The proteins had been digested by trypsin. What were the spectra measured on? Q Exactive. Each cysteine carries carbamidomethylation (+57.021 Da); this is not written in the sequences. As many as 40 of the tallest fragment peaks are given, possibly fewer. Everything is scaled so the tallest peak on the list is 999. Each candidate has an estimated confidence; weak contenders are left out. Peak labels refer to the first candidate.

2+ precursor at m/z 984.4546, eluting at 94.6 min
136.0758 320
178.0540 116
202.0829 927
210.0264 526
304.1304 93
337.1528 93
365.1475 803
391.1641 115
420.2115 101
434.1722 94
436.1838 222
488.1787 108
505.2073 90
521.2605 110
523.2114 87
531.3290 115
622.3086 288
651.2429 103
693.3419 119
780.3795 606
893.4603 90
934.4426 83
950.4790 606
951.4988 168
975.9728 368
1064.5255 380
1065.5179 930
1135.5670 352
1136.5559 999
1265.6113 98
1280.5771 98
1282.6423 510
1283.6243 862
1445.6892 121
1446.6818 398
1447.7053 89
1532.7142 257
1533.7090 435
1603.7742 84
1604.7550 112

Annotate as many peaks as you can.
420.2115  y4
521.2605  y5
622.3086  y6
693.3419  y7
780.3795  y8
893.4603  y9
950.4790  y10
1064.5255  y11
1135.5670  y12
1282.6423  y13
1445.6892  y14
1532.7142  y15
1603.7742  y16
202.0829  b2
365.1475  b3
436.1838  b4
523.2114  b5
1265.6113  y13-NH3
505.2073  b5-H2O
337.1528  a3
136.0758  imm(Y)
1533.7090  y15+i

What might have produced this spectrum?
SNYASYFANGISATTSGEK (0.99)